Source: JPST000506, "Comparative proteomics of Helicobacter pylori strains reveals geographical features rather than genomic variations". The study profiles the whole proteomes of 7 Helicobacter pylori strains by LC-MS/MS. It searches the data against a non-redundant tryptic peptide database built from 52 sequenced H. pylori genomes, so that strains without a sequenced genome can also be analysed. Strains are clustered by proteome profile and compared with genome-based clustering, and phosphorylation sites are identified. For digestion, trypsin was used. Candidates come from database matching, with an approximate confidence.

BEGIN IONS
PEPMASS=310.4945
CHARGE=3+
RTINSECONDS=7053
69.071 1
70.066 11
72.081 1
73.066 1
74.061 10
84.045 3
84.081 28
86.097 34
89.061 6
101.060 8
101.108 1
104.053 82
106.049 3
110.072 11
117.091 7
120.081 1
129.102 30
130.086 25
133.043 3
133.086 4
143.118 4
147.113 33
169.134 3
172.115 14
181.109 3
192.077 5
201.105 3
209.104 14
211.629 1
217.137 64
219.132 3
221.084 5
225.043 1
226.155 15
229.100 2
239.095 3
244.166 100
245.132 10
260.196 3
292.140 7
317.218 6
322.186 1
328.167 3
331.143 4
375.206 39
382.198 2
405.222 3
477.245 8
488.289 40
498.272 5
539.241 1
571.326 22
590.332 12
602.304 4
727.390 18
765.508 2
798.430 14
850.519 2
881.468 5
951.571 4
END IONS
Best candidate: MAHLC[Carbamidomethyl]GIK
Assignment confidence: firm
Calculated mass: 928.4623 Da
Error: -0.7 ppm
Intensity explained: 42%
What each peak is: 74.061 y(1)(2+), 84.081 immonium K-17, 86.097 immonium L/I, 101.108 immonium K, 104.053 immonium M, 110.072 immonium H, 129.102 y(1)-18, 130.086 y(1)-17, 133.043 immonium C(cam), 147.113 y(1), 260.196 y(2), 317.218 y(3), 322.186 int AHL, 331.143 int LC[Carbamidomethyl]G, 477.245 y(4), 590.332 y(5), 727.390 y(6), 798.430 y(7)